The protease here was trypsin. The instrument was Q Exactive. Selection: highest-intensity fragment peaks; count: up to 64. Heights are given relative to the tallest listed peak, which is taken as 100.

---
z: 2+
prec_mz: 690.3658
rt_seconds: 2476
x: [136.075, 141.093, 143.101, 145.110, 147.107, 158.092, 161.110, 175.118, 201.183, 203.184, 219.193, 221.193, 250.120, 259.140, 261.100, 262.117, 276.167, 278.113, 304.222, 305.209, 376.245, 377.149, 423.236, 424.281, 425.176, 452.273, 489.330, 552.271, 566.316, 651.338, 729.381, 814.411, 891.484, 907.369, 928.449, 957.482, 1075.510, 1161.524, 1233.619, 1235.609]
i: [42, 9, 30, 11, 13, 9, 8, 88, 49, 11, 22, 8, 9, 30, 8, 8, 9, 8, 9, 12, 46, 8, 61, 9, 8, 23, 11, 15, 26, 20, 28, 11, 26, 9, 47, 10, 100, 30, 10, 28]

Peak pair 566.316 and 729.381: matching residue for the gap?
The match is tyrosine (Y): gap 163.065, residue mass 163.063.

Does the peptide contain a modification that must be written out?
Yes, it carries an iTRAQ 8-plex tag on the N-terminus.

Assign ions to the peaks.
imm. Y (136.08); y1-17 (158.09); y1 (175.12); y2-17 (259.14); y2 (276.17); NY internal (278.11); cleaved tag (305.21); y3 (423.24); a1 (424.28); b1 (452.27); y4 (552.27); b2 (566.32); y5 (651.34); b3 (729.38); y6 (814.41); y7 (928.45); b5 (957.48)

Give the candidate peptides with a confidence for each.
[+304.2054]-FNYVEFTR 99%

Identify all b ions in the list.
b1, b2, b3 and b5.

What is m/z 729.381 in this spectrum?
At m/z 729.381: b3, corresponding to the first 3 residues (FNY), charge 1+.

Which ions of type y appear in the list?
y1, y2, y3, y4, y5, y6 and y7.

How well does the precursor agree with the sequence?
The computed m/z is 690.3667; the error is therefore -1.3 ppm.